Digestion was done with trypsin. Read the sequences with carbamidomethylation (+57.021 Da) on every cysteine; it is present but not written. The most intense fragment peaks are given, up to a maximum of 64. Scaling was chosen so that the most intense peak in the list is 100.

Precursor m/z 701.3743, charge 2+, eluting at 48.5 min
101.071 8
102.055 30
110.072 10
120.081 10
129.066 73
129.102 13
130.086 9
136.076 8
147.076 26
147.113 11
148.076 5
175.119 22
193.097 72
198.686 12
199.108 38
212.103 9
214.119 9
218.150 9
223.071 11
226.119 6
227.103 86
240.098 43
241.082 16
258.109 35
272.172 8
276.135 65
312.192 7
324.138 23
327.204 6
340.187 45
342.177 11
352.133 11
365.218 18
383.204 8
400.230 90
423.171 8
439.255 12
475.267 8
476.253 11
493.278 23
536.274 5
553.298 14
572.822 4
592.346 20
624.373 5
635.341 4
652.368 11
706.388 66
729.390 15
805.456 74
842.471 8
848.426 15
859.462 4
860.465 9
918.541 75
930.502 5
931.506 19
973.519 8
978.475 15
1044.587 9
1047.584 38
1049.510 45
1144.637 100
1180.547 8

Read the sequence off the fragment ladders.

In neutral form, the 2+ precursor at m/z 701.3743 has a mass of 1400.734 Da.

y ions read from the C-terminal end; the starting point is water plus a proton (19.018):
y1 147.113: +128.095 = K
y2 218.150: +71.037 = A
y3 365.218: +147.068 = F
y4 493.278: +128.060 = Q
y5 592.346: +99.068 = V
y6 706.388: +114.042 = N
y7 805.456: +99.068 = V
y8 918.541: +113.085 = L/I
y9 1047.584: +129.043 = E
y10 1144.637: +97.053 = P
From the last y ion up to MH+: 257.10 = possibly A + W, or E + Q

So far the sequence reads {257.10}PELVNVQFAK, with masses in place of the unread parts. I and L are not distinguished.

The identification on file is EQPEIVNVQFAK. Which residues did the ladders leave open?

The gap of 257.10 is EQ, calculated 257.101.
The whole peptide comes to 1400.730 Da, against 1400.734 measured.

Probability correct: 0.99
Fragment ions:
* 101.071 = Imm-Q
* 102.055 = a1
* 120.081 = Imm-F
* 129.102 = y1-H2O
* 130.086 = y1-NH3
* 147.113 = y1
* 218.150 = y2
* 240.098 = b2-H2O
* 241.082 = b2-NH3
* 258.109 = b2
* 327.204 = int(IVN)
* 340.187 = int(PEI)
* 342.177 = int(NVQ)
* 365.218 = y3
* 439.255 = int(PEIV)
* 475.267 = y4-H2O
* 476.253 = y4-NH3
* 493.278 = y4
* 553.298 = int(PEIVN)
* 572.822 = y10++
* 592.346 = y5
* 652.368 = int(PEIVNV)
* 706.388 = y6
* 805.456 = y7
* 918.541 = y8
* 1047.584 = y9
* 1144.637 = y10